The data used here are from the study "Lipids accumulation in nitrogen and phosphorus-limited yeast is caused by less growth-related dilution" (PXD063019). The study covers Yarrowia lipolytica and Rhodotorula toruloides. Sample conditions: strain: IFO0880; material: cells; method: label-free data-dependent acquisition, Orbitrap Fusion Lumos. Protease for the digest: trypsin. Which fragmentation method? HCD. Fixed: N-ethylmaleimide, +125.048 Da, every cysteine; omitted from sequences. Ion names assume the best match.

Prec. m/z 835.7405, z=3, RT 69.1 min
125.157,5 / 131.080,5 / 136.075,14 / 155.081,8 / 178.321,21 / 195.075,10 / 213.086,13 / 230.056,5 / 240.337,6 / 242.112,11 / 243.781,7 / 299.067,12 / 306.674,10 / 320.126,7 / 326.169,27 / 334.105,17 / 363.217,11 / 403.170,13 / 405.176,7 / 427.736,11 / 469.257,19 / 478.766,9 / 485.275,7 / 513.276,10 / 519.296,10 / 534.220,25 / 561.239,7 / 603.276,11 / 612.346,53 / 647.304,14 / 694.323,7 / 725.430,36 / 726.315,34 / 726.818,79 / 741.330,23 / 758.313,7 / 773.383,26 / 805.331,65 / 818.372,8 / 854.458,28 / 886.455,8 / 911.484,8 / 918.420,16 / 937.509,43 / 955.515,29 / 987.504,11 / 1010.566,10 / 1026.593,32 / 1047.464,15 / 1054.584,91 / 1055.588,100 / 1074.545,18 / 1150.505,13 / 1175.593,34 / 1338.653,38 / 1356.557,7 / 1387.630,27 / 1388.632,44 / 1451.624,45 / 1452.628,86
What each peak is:
1055.588  b9 iso1
1054.584  b9
805.331  y6
612.346  b5
1451.624  y12
1388.632  y12-64 iso1
937.509  b8-18
725.430  b6
726.315  y12^2
1026.593  a9
955.515  b8
854.458  b7
1387.630  y12-64
534.220  internal PGSYE
741.330  y6-64
469.257  b8-18^2
918.420  y7
1047.464  y8
136.075  imm(Y)
647.304  internal PGSYEL
403.170  y6^2
363.217  b6^2
242.112  internal PGS
427.736  b7^2
306.674  b5^2
513.276  b4
155.081  internal PG
561.239  y4
405.176  internal PGSY
Ranked matches:
* RENIVIETVPGSYELPM(+15.99)ACSR	99%
Chemical formula: C107H173N29O36S2
Precursor mass error: -1.7 ppm
Explained intensity: 61%
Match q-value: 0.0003
Stretches of unproven order: R1-I4, P10-Y13, P16-M17, A18-R21